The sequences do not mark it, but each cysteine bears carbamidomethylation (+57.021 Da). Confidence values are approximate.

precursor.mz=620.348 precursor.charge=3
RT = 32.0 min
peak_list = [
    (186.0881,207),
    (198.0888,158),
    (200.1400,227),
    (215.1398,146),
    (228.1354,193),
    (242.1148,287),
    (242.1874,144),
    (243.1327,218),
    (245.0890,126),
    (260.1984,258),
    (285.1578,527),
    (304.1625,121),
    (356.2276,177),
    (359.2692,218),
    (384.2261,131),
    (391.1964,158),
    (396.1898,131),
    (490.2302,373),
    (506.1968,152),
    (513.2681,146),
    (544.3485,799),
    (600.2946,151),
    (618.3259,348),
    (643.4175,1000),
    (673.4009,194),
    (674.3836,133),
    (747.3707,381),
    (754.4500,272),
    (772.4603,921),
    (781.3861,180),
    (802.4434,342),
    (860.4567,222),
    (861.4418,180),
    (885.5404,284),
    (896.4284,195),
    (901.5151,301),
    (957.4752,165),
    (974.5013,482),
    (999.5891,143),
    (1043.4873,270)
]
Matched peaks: int. GQ 186.09, int. LN-CO 200.14, int. LN 228.14, b2 242.19, y2 260.20, int. VGQ 285.16, b3 356.23, y3 359.27, int. VGQV 384.23, y5 544.35, b5 618.33, y6 643.42, b6 747.37, y7-H2O 754.45, y7 772.46, b7 860.46, y8 885.54, b8-NH3 957.48, b8 974.50, y9 999.59
Proposed peptide: LKNFDELNIEVGQVLK [secure]
Calculated mass: 1858.0200 Da | Matched intensity: 64% | Bonds covered: 11 of 15 | Species: Fusobacterium nucleatum | Observed mass: 1858.022 Da | Residues the ladder does not order: L1-K2, F4-D5, G12-Q13, L15-K16

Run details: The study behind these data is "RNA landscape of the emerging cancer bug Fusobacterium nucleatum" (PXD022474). The sample derives from Fusobacterium nucleatum subsp. nucleatum ATCC 23726. The study maps the RNA landscape of Fusobacterium nucleatum and tests the regulatory sRNA FoxI by proteomics. Total protein or outer membrane fractions were analysed from bacteria carrying an empty vector, a FoxI overexpression plasmid, or a plasmid expressing the mutant FoxI-3C, with a gel region of interest analysed. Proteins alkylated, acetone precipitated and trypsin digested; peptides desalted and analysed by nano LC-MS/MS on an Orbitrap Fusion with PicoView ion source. The digestion used trypsin. Tandem mass spectra were obtained on Orbitrap Fusion by means of HCD fragmentation.